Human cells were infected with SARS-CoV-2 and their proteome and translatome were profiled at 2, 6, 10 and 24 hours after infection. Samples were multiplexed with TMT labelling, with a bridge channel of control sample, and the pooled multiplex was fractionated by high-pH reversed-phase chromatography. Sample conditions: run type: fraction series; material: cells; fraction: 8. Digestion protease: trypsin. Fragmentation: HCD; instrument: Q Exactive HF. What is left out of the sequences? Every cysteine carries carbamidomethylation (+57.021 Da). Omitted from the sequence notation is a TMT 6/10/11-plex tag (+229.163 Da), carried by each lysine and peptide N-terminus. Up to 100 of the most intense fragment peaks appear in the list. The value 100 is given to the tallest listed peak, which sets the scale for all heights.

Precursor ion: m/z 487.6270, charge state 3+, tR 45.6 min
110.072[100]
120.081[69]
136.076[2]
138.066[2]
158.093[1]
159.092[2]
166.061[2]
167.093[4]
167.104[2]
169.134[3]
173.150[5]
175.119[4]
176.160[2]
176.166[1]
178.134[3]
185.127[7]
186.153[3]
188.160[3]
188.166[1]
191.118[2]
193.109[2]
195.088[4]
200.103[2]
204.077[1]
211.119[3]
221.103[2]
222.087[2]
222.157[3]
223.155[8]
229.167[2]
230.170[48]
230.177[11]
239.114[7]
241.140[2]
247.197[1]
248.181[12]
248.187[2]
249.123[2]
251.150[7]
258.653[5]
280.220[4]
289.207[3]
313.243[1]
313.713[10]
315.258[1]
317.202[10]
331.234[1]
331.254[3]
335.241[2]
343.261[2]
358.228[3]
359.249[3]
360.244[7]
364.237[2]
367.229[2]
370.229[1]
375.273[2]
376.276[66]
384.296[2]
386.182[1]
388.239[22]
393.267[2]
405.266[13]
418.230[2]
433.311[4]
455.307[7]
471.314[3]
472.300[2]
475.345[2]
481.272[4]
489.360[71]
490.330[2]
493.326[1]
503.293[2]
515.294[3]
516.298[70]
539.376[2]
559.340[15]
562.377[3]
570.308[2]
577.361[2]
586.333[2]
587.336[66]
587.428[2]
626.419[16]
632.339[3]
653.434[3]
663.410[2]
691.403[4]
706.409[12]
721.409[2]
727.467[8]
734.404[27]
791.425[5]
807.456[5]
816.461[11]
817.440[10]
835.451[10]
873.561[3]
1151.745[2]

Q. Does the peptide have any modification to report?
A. No, none to report.

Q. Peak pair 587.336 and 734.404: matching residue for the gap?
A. The distance between the peaks is 147.068, which fits the residue mass of phenylalanine (F), 147.068.

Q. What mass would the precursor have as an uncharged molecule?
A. The m/z less the proton mass (1.00728), all multiplied by 3, is 1459.859 Da.

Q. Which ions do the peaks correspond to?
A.
y1	376.276
y2	489.360
y3	626.419
y3^2+	313.713
y4	727.467
y4^2+	364.237
b1	317.202
b2	388.239
b3	516.298
b4	587.336
b5	734.404
b6	835.451
y1-NH3	359.249
b2-H2O	370.229
b4-NH3	570.308
b6-H2O	817.440
a1	289.207
a2	360.244
a4	559.340
a5	706.409
a6	807.456
AQ internal	200.103
TH-CO internal	211.119
TH-H2O internal	221.103
HL-CO internal	223.155
TH internal	239.114
FT internal	249.123
HL internal	251.150
FTH internal	386.182
Imm-H	110.072
Imm-F	120.081
cleaved tag	230.170

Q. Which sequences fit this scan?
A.
#1 SAQAFTHLK | 0.99

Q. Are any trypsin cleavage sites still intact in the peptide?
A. No missed sites.